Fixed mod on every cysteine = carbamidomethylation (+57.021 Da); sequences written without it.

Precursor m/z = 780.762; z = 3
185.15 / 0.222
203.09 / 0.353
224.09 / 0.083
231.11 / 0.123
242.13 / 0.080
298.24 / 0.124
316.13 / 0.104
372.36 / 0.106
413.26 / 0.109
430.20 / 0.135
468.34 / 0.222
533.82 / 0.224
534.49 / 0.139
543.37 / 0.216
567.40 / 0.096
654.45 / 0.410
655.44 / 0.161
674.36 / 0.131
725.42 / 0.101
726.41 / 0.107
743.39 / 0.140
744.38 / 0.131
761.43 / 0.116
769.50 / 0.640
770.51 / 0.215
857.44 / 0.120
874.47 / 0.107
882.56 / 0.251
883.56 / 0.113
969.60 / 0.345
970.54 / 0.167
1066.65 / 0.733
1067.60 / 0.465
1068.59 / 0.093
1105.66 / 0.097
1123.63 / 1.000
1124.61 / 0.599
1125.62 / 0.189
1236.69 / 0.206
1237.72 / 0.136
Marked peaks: 185.15 -> y1 | 203.09 -> a2 | 231.11 -> b2 | 298.24 -> y2 | 468.34 -> y4 | 533.82 -> y10^2 | 567.40 -> y5 | 654.45 -> y6 | 655.44 -> y6 isotope | 769.50 -> y7 | 770.51 -> y7 isotope | 882.56 -> y8 | 883.56 -> y8 isotope | 969.60 -> y9 | 970.54 -> y9 isotope | 1066.65 -> y10 | 1067.60 -> y10 isotope | 1105.66 -> y11-H2O | 1123.63 -> y11 | 1124.61 -> y11 isotope | 1236.69 -> y12 | 1237.72 -> y12 isotope
Putative peptide: VMPFANLMSLLGPSIDSVAVLR(+10) (0.99)
Monoisotopic mass: 2339.2621 Da
Share of listed intensity explained: 76%
Backbone bonds with an ion: 12 of 21
Taxon: Homo sapiens
Observed mass: 2339.264 Da

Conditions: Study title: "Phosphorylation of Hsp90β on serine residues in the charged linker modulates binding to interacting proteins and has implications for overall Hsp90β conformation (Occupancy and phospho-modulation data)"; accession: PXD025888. Species sampled: Homo sapiens. What were the spectra measured on? Orbitrap Fusion. MS2 resolution: low (0.5 m/z tolerance).